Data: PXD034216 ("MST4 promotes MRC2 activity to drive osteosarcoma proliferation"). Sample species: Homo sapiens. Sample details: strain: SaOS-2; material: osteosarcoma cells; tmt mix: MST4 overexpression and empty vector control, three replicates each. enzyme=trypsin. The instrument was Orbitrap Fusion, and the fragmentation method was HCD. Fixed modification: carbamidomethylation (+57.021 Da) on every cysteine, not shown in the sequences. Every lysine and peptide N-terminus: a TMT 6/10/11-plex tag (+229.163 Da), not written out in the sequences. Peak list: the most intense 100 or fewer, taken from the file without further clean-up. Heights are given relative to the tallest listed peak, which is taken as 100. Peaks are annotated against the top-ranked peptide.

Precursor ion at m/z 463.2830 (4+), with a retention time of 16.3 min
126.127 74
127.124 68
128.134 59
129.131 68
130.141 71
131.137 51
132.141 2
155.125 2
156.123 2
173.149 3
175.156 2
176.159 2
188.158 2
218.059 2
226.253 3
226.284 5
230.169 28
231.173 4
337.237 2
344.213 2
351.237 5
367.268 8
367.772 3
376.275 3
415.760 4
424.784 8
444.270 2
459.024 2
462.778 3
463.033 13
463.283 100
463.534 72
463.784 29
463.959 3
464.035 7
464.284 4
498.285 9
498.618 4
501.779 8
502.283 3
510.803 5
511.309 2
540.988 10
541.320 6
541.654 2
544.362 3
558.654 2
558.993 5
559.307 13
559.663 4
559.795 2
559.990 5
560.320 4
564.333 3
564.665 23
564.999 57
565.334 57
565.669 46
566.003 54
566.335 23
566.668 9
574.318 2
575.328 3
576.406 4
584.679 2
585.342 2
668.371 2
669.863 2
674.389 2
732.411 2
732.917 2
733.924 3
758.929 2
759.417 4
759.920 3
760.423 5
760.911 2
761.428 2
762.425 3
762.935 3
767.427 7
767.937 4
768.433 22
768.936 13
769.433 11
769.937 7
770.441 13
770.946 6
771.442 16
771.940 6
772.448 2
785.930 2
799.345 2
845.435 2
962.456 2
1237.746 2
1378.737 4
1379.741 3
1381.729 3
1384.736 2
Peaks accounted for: tag reporter = 126.13, tag reporter = 127.12, tag reporter = 128.13, tag reporter = 129.13, tag reporter = 130.14, tag reporter = 131.14, tag reporter M+1 = 132.14, intact tag = 230.17, intact tag M+1 = 231.17, b1 = 344.21, b2 2+ = 351.24, y2 2+ = 367.27, y2 2+ M+1 = 367.77, y1 = 376.28, b3 2+ = 415.76, y3 2+ = 424.78, b4 2+ = 444.27, prec-NH3 4+ = 459.02, prec 4+ = 463.28, prec 4+ M+1 = 463.53, prec 4+ M+2 = 463.78, prec 4+ M+3 = 464.04, b5 2+ = 501.78, b5 2+ M+1 = 502.28, y5 2+ = 510.80, y5 2+ M+1 = 511.31, y6 2+ = 575.33
Possible identities:
#1 NKEGDDKK (prob. 99%)
Modifications: only the fixed ones
Calculated monoisotopic mass: 1849.1081 Da
Precursor mass error: -2.8 ppm
Intensity explained: 55%
Backbone bonds with an ion: 7 of 7
From protein: Zinc finger RNA-binding protein (ZFR, Q96KR1)
Residues: 770-777
Protein's organism: Homo sapiens